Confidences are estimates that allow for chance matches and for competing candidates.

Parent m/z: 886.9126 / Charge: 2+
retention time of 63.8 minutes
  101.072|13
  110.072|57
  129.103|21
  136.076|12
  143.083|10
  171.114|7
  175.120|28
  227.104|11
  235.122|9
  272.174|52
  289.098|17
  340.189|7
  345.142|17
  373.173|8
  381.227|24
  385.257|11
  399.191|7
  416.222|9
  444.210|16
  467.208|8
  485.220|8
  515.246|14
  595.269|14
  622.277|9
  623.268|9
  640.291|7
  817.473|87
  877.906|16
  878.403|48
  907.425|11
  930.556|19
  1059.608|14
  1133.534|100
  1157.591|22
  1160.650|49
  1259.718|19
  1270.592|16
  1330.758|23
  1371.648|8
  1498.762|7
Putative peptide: QC[+57.0215]LTHPEFGYYTTR
How sure: 0.90
Modified residues: carbamidomethylation on C2; Chemical formula: C79H113N21O24S; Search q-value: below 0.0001
Peak assignments: y1 at 175.120, y9 at 1133.534, y10 at 1270.592, y11 at 1371.648, b2 at 289.098, b5 at 640.291, b4-H2O at 485.220, b5-H2O at 622.277, b5-NH3 at 623.268, a1 at 101.072, precursor-H2O 2+ at 877.906, precursor-NH3 2+ at 878.403, internal-PE at 227.104, internal-HP at 235.122, Imm-H at 110.072, Imm-Y at 136.076
Likely interfering peptide: AASDVAVTELPPTHPIR (2+, m/z 887.48): b2 at 143.083, b4 at 345.142, y3 at 385.257, b5 at 444.210, b6 at 515.246, y7 at 817.473, y8 at 930.556, y9 at 1059.608, y10 at 1160.650, y11 at 1259.718, y12 at 1330.758

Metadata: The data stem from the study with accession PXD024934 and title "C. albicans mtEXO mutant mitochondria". The sample was obtained from Candida albicans. Cleaved with trypsin. Spectra from LTQ Orbitrap Elite, fragmentation method HCD.